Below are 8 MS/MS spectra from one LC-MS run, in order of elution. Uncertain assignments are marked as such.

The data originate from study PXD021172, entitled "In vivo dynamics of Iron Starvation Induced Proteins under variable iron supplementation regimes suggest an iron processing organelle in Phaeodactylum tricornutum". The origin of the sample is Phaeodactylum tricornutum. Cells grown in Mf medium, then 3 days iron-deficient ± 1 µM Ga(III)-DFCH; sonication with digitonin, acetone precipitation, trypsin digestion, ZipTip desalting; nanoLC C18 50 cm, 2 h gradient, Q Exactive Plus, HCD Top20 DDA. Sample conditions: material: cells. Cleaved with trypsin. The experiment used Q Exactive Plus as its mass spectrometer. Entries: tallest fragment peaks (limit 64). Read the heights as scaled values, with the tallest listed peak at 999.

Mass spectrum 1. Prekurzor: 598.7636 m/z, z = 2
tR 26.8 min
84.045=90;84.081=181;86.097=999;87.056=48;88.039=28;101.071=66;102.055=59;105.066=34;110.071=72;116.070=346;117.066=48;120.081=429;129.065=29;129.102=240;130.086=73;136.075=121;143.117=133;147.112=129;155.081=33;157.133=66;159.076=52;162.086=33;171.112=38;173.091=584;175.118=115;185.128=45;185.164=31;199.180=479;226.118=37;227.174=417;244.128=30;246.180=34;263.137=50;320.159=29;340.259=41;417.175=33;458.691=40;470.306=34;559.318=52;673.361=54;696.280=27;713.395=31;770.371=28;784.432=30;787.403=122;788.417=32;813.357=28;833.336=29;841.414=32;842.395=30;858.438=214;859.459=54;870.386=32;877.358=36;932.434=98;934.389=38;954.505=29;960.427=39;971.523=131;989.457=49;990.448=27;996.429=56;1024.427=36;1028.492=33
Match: not identified
Neutral mass: 1195.513 Da

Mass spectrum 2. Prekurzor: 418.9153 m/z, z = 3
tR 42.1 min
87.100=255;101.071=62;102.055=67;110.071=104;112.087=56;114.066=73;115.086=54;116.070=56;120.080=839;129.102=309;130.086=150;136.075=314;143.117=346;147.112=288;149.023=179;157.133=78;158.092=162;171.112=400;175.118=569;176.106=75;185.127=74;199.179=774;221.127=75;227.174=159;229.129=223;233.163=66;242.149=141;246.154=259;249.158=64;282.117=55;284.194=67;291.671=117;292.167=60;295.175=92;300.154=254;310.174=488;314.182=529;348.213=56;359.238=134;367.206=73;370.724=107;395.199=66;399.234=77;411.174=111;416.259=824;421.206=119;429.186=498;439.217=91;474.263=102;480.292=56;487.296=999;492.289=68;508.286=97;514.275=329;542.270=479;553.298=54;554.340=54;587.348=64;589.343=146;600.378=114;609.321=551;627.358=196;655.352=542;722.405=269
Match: [Carbamidomethyl]-FSHILIAGLAR
Est. probability: 0.40
Also possible: FSH[Carbamidomethyl]ILIAGLAR, probability 0.35
Neutral mass: 1253.724 Da
Peak assignments for the first candidate: 487.30 = y5 | 120.08 = imm. F | 416.26 = y4 | 199.18 = int(IL-CO) | 175.12 = y1 | 655.35 = b5 | 429.19 = b3 | 542.27 = b4 | 171.11 = int(GL) | 143.12 = int(GL-CO) | 514.28 = a4 | 246.15 = y2 | 229.13 = y2-NH3 | 627.36 = a5 | 158.09 = y1-NH3 | 227.17 = int(IL) | 242.15 = int(IAG) | 359.24 = y3 | 600.38 = y6 | 411.17 = b3-H2O | 110.07 = imm. H | 157.13 = int(IA-CO) | 399.23 = y4-NH3 | 185.13 = int(IA) | 112.09 = imm. R-NH3

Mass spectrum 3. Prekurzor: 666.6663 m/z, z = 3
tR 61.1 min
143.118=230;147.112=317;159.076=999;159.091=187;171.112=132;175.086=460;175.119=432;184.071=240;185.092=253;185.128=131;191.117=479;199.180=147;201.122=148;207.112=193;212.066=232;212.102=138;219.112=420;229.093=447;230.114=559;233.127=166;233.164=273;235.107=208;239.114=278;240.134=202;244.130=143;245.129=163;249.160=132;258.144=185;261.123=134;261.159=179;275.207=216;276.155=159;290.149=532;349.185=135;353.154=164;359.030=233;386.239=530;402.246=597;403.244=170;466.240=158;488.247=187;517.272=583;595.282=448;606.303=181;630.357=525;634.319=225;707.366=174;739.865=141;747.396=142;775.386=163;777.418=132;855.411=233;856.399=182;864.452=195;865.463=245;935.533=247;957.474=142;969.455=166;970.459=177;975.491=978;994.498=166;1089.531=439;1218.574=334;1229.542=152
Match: SAAFAAFLENPMISRDEK with an M+1 precursor
Est. probability: 0.99
Explained intensity: 32%
Cleavages seen: 11 of 17
Species: Phaeodactylum tricornutum
Neutral mass: 1996.977 Da (M+1 peak)
Peak assignments: 159.08 = b2 | 975.49 = y8 | 230.11 = b3 | 290.15 = int(AAF) | 1089.53 = y9 | 1218.57 = y10 | 147.11 = y1 | 634.32 = y5 | 488.25 = y8^2+ | 258.14 = y2-H2O | 775.39 = y13^2+ | 276.16 = y2 | 957.47 = y8-H2O | 747.40 = y6 | 739.87 = y12^2+ | 212.10 = b3-H2O

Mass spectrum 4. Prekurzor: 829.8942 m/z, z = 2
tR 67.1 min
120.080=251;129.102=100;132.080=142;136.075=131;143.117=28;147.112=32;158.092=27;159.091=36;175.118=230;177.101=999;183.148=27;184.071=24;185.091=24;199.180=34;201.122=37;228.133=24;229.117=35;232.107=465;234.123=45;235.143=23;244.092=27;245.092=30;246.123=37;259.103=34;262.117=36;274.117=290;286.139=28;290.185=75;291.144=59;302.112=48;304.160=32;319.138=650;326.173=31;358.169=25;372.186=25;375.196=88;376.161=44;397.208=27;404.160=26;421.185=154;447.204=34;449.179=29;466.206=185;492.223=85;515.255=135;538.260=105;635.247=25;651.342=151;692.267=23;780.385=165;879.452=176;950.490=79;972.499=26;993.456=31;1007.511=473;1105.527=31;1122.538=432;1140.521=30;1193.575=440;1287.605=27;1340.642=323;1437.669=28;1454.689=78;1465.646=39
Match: [Carbamidomethyl]-FNFADGAVELYAER
Est. probability: 0.70
Neutral mass: 1657.774 Da
Peak assignments: 177.10 = a1 | 319.14 = b2 | 1007.51 = y9 | 1193.58 = y11 | 1122.54 = y10 | 1340.64 = y12 | 120.08 = imm. F | 175.12 = y1 | 466.21 = b3 | 879.45 = y7 | 780.39 = y6 | 651.34 = y5 | 136.08 = imm. Y | 538.26 = y4 | 375.20 = y3 | 950.49 = y8 | 1454.69 = y13 | 291.14 = a2 | 302.11 = b2-NH3 | 234.12 = int(NF-CO) | 201.12 = int(VE-CO) | 262.12 = int(NF) | 229.12 = int(VE) | 304.16 = y2 | 449.18 = b3-NH3 | 1437.67 = y13-NH3 | 244.09 = int(ADG) | 158.09 = y1-NH3 | 635.25 = b5-NH3 | 358.17 = y3-NH3 | 228.13 = int(GAV) | 692.27 = b6-NH3

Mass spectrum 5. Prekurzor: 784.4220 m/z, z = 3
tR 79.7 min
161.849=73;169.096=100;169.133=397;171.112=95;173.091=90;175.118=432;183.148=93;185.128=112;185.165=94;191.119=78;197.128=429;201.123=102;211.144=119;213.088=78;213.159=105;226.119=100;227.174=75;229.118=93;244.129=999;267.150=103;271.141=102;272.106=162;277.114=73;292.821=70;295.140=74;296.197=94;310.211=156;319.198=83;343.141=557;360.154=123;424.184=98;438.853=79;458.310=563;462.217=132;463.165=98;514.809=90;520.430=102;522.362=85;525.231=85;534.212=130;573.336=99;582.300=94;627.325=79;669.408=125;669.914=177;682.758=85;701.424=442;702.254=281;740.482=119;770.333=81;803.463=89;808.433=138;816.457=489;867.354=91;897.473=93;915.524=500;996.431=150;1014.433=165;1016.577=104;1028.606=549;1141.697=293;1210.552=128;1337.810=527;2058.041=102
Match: [Carbamyl]-MPAFFETFPVILVDKDGIIR
Est. probability: 0.80
Neutral mass: 2350.244 Da
Peak assignments: 244.13 = int(DK) | 458.31 = y4 | 343.14 = b3 | 1028.61 = y9 | 1337.81 = y12 | 915.52 = y8 | 816.46 = y7 | 701.42 = y6 | 175.12 = y1 | 197.13 = int(PV) | 169.13 = int(PV-CO) | 1141.70 = y10 | 669.91 = y12^2+ iso1 | 1014.43 = b8 | 272.11 = b2 | 310.21 = int(PVI) | 996.43 = b8-H2O | 1210.55 = b10 | 669.41 = y12^2+ | 213.16 = int(VI) | 169.10 = int(PA) | 573.34 = y5 | 424.18 = int(FFE) | 171.11 = int(GI) | 185.17 = int(VI-CO) | 867.35 = b7 | 514.81 = y9^2+ | 522.36 = int(PVILV) | 525.23 = int(FFET) | 227.17 = int(IL)

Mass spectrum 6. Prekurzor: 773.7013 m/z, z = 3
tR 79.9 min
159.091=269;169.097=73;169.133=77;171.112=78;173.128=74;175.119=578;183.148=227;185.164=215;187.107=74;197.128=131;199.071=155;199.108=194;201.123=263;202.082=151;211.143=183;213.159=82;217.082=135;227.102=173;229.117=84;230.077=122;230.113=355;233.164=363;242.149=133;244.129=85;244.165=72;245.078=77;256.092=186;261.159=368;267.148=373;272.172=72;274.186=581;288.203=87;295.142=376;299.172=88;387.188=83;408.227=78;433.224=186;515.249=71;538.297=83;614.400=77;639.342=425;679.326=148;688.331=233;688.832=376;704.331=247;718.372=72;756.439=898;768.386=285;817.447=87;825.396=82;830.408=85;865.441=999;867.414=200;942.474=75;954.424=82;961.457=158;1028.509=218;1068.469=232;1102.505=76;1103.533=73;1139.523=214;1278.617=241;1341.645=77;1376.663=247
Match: FLFFFM[Oxidation]QPSEYPETVYTR with an M+1 precursor
Est. probability: 0.60
Also possible: FLFFFMQP[Oxidation]SEYPETVYTR with an M+1 precursor, probability 0.35
Neutral mass: 2318.082 Da (M+1 peak)
Peak assignments for the first candidate: 865.44 = y7 | 175.12 = y1 | 639.34 = y5 | 261.16 = b2 | 233.16 = a2 | 768.39 = y6 | 1028.51 = y8 | 433.22 = y7^2+ | 538.30 = y4 | 408.23 = b3

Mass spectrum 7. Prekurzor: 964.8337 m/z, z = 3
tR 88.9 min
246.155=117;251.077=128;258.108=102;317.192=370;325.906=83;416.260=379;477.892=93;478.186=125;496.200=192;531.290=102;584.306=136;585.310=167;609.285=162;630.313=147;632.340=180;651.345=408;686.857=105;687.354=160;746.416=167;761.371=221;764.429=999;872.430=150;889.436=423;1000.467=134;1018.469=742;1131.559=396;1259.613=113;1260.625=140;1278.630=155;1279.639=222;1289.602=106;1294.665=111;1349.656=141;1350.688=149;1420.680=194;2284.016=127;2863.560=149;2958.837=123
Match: LHGETLLPDGPELVAAFLEQETDVAAR with an M+1 precursor
Est. probability: 0.99
Explained intensity: 82%
Cleavages seen: 16 of 26
Species: Phaeodactylum tricornutum
Neutral mass: 2891.479 Da (M+1 peak)
Peak assignments: 764.43 = b7 | 1018.47 = y9 | 889.44 = y8 | 651.35 = b6 | 1131.56 = y10 | 416.26 = y4 | 317.19 = y3 | 1279.64 = b24-NH3^2+ | 761.37 = y7 | 1420.68 = y13 | 496.20 = int(PDGPE) | 632.34 = y6 | 746.42 = b7-H2O | 609.29 = int(PDGPEL) | 687.35 = b13^2+ iso1 | 1278.63 = y11 | 1350.69 = b26-NH3^2+ | 630.31 = b12^2+ | 1349.66 = y12 | 1260.63 = y11-H2O | 1000.47 = y9-H2O | 246.16 = y2 | 1259.61 = b12 | 686.86 = b13^2+ | 258.11 = int(EQ) | 531.29 = y5

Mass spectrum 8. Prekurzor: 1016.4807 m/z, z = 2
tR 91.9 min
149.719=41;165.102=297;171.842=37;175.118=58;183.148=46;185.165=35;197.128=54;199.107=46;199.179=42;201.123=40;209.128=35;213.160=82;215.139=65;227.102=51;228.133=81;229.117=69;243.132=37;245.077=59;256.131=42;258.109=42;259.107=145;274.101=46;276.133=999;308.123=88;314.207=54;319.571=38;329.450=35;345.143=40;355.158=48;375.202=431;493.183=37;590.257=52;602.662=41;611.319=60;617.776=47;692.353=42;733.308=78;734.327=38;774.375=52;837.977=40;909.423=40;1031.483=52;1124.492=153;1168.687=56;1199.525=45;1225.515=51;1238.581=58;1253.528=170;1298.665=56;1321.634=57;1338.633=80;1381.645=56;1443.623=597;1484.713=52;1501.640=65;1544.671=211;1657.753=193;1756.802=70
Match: FQVLTPEQIQDYLDEAT and a sodium ion in place of a proton (+21.982 Da), position not fixed by the fragments
Est. probability: 0.40
Neutral mass: 2030.947 Da
Peak assignments: 276.13 = b2 | 1443.62 = y12 | 375.20 = b3 | 1544.67 = y13 | 1657.75 = y14 | 259.11 = b2-NH3 | 213.16 = int(VL) | 228.13 = int(QV) | 733.31 = int(PE[Cation:Na]QIQD) | 229.12 = int(LD) | 215.14 = int(LT) | 245.08 = int(DE) | 1321.63 = b11 | 197.13 = int(LT-H2O) | 314.21 = int(VLT) | 1484.71 = b12 | 199.11 = int(TP) | 201.12 = int(LD-CO) | 185.17 = int(VL-CO)